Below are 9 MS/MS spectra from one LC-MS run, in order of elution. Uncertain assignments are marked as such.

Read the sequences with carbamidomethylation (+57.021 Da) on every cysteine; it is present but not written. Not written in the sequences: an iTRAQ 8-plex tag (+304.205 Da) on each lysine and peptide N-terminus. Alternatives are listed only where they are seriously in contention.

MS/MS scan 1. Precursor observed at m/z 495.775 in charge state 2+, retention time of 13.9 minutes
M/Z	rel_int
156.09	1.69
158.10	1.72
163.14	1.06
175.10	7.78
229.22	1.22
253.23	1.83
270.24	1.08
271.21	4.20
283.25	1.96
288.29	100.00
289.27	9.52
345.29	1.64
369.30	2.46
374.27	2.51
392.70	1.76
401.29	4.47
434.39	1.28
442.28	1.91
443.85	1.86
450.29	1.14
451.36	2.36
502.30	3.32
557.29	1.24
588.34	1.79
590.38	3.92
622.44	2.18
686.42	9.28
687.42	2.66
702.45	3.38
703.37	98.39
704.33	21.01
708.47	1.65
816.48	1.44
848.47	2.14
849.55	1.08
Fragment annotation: no ion series assigned
Putative peptide: none found
Precursor neutral mass: 989.535 Da

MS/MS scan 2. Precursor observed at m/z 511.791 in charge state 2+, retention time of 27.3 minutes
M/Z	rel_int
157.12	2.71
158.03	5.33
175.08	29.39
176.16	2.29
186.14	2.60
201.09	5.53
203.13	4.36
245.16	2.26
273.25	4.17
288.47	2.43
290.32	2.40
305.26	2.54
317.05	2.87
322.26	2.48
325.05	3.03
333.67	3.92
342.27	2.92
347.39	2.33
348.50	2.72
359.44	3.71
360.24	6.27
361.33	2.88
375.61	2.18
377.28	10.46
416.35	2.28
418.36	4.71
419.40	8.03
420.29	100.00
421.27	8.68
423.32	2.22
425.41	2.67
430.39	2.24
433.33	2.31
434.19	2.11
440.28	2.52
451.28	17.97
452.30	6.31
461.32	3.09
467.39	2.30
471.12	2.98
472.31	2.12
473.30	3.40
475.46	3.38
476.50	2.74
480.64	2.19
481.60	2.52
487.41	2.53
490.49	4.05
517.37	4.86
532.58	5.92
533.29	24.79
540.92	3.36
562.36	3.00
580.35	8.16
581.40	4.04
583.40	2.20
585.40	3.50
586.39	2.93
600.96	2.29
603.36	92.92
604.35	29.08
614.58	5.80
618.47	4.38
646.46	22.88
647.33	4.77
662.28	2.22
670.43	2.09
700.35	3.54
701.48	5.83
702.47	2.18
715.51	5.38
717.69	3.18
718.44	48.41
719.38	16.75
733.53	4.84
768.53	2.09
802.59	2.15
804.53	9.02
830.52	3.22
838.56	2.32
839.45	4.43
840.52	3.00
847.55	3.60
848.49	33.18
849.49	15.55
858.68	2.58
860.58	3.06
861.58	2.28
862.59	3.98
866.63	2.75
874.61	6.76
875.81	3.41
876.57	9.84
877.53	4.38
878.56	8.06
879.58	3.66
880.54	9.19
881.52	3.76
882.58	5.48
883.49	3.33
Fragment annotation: no ion series assigned
Putative peptide: unknown
Precursor neutral mass: 1021.567 Da

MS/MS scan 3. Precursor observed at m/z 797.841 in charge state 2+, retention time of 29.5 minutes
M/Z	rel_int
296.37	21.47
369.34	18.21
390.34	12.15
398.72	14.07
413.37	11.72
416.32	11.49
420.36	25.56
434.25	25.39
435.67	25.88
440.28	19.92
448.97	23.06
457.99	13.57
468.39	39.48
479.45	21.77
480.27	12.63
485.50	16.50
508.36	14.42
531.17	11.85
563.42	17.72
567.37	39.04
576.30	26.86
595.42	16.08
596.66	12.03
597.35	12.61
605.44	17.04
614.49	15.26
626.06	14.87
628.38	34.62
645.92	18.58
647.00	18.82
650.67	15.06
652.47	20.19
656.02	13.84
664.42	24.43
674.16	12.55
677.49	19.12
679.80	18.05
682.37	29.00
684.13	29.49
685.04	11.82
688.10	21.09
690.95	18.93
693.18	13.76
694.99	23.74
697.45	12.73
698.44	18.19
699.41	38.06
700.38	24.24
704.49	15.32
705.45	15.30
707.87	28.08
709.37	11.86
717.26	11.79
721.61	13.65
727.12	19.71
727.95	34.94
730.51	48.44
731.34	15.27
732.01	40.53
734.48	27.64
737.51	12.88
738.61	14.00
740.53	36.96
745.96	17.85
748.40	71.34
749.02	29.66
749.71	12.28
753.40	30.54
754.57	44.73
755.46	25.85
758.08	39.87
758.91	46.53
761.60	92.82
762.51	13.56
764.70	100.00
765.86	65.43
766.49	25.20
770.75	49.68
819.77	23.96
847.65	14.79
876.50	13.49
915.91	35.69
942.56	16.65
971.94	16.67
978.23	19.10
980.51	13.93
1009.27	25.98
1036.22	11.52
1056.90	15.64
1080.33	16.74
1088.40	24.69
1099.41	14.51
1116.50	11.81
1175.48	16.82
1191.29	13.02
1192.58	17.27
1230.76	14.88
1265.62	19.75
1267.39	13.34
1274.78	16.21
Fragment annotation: no ion series assigned
Putative peptide: unknown
Precursor neutral mass: 1593.667 Da

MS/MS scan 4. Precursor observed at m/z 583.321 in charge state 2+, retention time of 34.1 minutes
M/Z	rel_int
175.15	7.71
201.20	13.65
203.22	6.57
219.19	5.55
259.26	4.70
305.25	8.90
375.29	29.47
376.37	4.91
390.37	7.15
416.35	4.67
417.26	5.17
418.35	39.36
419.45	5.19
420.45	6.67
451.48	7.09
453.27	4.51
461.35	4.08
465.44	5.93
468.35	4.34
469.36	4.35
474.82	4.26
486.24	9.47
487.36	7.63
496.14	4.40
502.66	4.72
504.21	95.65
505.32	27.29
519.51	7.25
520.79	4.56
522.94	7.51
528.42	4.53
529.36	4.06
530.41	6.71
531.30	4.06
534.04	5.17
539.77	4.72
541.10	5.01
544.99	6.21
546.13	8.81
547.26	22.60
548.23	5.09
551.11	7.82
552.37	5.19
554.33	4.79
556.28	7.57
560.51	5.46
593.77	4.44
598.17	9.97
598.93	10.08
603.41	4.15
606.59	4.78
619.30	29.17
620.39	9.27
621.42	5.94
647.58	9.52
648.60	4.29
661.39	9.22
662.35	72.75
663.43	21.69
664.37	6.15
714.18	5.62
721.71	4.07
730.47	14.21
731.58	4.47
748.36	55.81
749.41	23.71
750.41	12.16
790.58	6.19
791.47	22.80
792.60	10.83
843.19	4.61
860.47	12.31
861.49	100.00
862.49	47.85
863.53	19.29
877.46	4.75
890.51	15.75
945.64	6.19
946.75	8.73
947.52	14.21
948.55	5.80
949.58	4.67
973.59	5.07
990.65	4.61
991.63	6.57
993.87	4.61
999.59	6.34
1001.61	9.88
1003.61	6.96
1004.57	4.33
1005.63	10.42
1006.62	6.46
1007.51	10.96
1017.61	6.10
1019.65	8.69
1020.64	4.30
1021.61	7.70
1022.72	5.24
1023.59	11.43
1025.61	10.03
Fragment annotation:
175.15,y1+ +R
375.29,y3+ +VT
504.21,y4+ +E
619.30,y5+ +D
748.36,y6+ +E
418.35,b1+ +I
547.26,b2+ +E
662.35,b3+ +D
791.47,b4+ +E
890.51,b5+ +V
991.63,b6+ +T
486.24,y4-H2O+
973.59,b6-H2O+
390.37,a1+
376.37,y3+ iso1
419.45,b1+ iso1
505.32,y4+ iso1
548.23,b2+ iso1
620.39,y5+ iso1
663.43,b3+ iso1
749.41,y6+ iso1
792.60,b4+ iso1
Putative peptide: IEDEVTR
Probability: 0.85
Precursor neutral mass: 1164.627 Da

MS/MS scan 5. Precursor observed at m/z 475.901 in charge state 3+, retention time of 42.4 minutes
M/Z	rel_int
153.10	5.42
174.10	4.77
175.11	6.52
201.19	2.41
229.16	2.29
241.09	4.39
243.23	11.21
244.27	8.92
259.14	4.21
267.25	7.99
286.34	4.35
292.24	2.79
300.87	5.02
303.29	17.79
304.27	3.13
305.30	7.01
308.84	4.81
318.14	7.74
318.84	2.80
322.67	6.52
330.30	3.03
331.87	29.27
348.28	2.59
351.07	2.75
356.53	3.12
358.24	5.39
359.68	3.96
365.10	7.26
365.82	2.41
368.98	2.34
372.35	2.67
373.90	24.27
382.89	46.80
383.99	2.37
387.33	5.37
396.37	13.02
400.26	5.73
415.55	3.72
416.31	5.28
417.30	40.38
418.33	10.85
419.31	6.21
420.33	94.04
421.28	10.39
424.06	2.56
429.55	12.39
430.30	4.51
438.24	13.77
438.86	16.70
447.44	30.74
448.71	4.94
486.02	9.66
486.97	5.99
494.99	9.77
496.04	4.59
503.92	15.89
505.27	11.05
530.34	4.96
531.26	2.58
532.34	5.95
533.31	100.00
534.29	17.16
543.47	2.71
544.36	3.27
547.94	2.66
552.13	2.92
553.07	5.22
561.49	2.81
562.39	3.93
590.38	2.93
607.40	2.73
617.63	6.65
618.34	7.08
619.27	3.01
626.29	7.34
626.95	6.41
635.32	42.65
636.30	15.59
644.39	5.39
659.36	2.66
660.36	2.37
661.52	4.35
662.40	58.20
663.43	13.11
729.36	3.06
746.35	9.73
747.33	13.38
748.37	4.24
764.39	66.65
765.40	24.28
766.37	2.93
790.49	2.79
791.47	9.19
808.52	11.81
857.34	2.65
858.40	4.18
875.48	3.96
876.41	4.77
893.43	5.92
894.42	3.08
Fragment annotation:
175.11,y1+ +R
790.49,y6+
635.32,b3+ +GWS
764.39,b4+ +E
382.89,b4++
893.43,b5+ +E
447.44,b5++
503.92,b6++ +L
746.35,b4-H2O+
373.90,b4-H2O++
438.24,b5-H2O++
494.99,b6-H2O++
636.30,b3+ iso1
765.40,b4+ iso1
894.42,b5+ iso1
Putative peptide: GWSEELDER at M+1
Probability: 0.55
Precursor neutral mass: 1424.681 Da (M+1 peak)

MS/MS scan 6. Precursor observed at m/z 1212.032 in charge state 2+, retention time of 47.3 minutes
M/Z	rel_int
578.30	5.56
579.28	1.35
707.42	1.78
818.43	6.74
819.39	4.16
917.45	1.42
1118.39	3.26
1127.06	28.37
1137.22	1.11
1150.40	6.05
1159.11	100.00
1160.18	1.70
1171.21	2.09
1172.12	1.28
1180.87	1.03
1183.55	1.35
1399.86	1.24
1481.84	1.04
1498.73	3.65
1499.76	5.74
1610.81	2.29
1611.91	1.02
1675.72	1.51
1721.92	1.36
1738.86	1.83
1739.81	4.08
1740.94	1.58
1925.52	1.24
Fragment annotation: no ion series assigned
Putative peptide: not identified
Precursor neutral mass: 2422.049 Da

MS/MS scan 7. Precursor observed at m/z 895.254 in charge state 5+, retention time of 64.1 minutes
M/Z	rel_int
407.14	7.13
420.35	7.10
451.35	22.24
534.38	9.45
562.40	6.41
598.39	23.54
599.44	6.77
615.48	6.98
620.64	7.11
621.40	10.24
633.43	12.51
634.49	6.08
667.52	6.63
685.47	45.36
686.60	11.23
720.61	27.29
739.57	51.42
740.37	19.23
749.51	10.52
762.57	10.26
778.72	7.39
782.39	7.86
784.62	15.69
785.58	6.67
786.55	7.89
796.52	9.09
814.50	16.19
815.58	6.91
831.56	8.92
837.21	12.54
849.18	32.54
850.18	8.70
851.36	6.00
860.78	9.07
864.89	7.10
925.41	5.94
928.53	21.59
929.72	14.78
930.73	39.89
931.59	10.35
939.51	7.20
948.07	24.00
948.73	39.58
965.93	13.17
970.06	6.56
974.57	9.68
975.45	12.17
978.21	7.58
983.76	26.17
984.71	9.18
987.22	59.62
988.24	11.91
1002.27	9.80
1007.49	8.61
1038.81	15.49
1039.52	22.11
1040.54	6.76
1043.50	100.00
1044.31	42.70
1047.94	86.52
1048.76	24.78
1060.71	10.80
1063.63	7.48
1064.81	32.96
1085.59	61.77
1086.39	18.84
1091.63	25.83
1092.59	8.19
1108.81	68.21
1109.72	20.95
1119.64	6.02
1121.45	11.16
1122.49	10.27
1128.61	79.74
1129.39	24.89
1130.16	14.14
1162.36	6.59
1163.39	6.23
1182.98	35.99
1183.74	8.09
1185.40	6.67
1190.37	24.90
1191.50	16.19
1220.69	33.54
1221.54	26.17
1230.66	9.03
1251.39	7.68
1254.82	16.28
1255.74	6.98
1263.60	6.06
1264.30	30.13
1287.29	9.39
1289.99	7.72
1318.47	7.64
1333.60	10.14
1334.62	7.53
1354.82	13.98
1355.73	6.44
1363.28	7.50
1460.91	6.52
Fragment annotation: no ion series assigned
Putative peptide: unidentified
Precursor neutral mass: 4471.234 Da

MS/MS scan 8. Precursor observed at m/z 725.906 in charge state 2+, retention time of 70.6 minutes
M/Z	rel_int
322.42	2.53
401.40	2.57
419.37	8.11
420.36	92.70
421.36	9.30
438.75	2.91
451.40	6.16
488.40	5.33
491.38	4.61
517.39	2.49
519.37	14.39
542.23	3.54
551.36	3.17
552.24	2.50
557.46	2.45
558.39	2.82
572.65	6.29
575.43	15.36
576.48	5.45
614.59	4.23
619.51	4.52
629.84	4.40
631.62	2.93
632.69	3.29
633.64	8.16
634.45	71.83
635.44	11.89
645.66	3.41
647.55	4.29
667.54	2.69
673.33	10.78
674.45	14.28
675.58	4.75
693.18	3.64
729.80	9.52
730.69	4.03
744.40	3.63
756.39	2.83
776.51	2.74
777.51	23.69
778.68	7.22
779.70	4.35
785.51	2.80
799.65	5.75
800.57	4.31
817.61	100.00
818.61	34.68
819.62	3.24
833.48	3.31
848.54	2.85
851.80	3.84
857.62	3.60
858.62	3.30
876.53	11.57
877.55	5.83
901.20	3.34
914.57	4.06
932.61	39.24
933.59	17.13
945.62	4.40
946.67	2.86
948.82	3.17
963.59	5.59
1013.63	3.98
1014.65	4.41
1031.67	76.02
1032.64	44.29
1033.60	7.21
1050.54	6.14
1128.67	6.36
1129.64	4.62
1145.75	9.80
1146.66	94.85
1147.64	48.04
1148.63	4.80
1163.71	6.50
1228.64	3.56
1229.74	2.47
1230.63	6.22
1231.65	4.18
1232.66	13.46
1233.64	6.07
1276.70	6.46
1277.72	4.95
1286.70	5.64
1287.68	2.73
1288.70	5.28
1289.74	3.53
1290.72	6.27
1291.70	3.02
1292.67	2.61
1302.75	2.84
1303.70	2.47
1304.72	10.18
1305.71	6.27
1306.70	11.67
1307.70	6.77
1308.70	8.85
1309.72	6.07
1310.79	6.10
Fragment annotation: no ion series assigned
Putative peptide: unknown
Precursor neutral mass: 1449.797 Da

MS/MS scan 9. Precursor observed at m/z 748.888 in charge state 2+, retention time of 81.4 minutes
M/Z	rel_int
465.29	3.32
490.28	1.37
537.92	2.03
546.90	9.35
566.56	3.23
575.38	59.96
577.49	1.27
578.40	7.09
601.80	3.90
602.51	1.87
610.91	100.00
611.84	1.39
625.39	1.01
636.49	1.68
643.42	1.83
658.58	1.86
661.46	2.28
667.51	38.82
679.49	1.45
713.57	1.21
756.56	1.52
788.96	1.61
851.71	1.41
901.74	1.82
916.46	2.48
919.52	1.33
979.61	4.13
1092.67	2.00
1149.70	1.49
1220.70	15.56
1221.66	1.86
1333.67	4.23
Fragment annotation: no ion series assigned
Putative peptide: none found
Precursor neutral mass: 1495.761 Da

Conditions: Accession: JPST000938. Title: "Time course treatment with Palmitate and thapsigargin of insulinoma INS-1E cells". The sample under study is from Rattus rattus. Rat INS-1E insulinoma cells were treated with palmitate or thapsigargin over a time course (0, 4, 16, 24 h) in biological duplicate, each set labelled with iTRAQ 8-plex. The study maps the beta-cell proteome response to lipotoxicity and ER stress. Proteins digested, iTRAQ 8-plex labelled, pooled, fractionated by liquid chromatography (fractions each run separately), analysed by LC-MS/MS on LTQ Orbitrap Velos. The sample: material: INS-1E insulinoma cells; strain: INS-1E. Enzyme: trypsin. MS instrument: LTQ Orbitrap Velos | fragmentation: CID. Fragments were measured at unit resolution, so match them within 0.5 m/z.